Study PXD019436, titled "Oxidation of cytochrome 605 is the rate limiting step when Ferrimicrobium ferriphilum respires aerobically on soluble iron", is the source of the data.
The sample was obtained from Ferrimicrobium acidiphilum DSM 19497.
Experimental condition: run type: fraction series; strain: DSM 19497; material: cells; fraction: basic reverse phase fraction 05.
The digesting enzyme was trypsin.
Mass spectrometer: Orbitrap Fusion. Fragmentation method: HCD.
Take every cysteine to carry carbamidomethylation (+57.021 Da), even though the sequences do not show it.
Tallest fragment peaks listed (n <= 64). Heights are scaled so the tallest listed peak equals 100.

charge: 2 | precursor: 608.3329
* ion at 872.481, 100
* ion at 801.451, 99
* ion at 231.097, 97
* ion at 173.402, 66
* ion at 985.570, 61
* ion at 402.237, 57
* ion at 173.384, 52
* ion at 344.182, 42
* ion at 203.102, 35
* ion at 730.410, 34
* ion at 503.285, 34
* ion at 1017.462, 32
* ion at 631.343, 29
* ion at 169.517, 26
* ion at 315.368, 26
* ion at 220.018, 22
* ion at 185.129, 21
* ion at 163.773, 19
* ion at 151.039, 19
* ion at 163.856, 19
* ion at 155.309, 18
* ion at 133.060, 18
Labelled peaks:
  402.24 y4
  503.29 y5 +T
  631.34 y6 +Q
  730.41 y7 +V
  801.45 y8 +A
  872.48 y9 +A
  985.57 y10 +L
  231.10 b2 +TE
  344.18 b3 +L
  203.10 a2
  185.13 int(LA)
Ranked matches:
- TELAAVQTPTGK, probability 99%
Calculated monoisotopic mass: 1214.6507 Da; Error: +0.5 ppm; Share of listed intensity explained: 66%; Protein: Uncharacterized protein (FEAC_24340, A0A0D8FRA0); Protein positions: 401-412; Peptide ends: one end was not made by the enzyme